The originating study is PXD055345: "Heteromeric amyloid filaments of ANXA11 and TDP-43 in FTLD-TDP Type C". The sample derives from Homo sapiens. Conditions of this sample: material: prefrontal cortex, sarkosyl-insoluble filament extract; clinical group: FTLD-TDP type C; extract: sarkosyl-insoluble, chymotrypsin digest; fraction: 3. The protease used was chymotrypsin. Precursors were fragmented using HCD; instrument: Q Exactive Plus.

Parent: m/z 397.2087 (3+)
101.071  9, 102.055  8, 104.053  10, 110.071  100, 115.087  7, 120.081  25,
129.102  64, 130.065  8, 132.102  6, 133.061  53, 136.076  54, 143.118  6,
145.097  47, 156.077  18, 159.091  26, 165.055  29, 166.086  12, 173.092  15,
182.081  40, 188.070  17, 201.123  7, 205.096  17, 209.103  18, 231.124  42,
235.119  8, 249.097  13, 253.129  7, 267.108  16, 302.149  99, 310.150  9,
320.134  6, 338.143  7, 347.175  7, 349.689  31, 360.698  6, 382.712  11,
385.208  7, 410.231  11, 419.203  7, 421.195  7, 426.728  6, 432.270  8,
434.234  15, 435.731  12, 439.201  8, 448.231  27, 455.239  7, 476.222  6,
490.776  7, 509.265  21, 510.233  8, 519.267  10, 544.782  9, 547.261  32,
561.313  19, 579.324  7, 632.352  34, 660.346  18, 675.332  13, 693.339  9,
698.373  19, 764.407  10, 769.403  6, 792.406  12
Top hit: TAHEALKHPW
Match confidence: 0.99
Modifications: none | Chemical formula: C55H80N16O14 | Monoisotopic mass: 1188.6040 Da | Share of listed intensity explained: 32% | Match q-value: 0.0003 | Protein's organism: Homo sapiens | Residues the ladder does not order: E4-A5, L6-H8
Identified fragments:
101.071  9 = unknown, 102.055  8 = E immonium, 104.053  10 = unknown, 110.071  100 = H immonium, 115.087  7 = unknown, 120.081  25 = unknown,
129.102  64 = unknown, 130.065  8 = unknown, 132.102  6 = unknown, 133.061  53 = unknown, 136.076  54 = unknown, 143.118  6 = unknown,
145.097  47 = a2, 156.077  18 = unknown, 159.091  26 = W immonium, 165.055  29 = unknown, 166.086  12 = unknown, 173.092  15 = b2,
182.081  40 = unknown, 188.070  17 = unknown, 201.123  7 = unknown, 205.096  17 = y1, 209.103  18 = unknown, 231.124  42 = unknown,
235.119  8 = unknown, 249.097  13 = unknown, 253.129  7 = unknown, 267.108  16 = unknown, 302.149  99 = y2, 310.150  9 = b3,
320.134  6 = internal AHE-H2O, 338.143  7 = internal AHE, 347.175  7 = unknown, 349.689  31 = unknown, 360.698  6 = unknown, 382.712  11 = unknown,
385.208  7 = unknown, 410.231  11 = unknown, 419.203  7 = unknown, 421.195  7 = y3-H2O, 426.728  6 = unknown, 432.270  8 = unknown,
434.234  15 = unknown, 435.731  12 = b8-H2O++, 439.201  8 = unknown, 448.231  27 = unknown, 455.239  7 = unknown, 476.222  6 = unknown,
490.776  7 = unknown, 509.265  21 = y8++, 510.233  8 = b5, 519.267  10 = unknown, 544.782  9 = y9++, 547.261  32 = unknown,
561.313  19 = unknown, 579.324  7 = unknown, 632.352  34 = unknown, 660.346  18 = unknown, 675.332  13 = unknown, 693.339  9 = unknown,
698.373  19 = unknown, 764.407  10 = unknown, 769.403  6 = unknown, 792.406  12 = unknown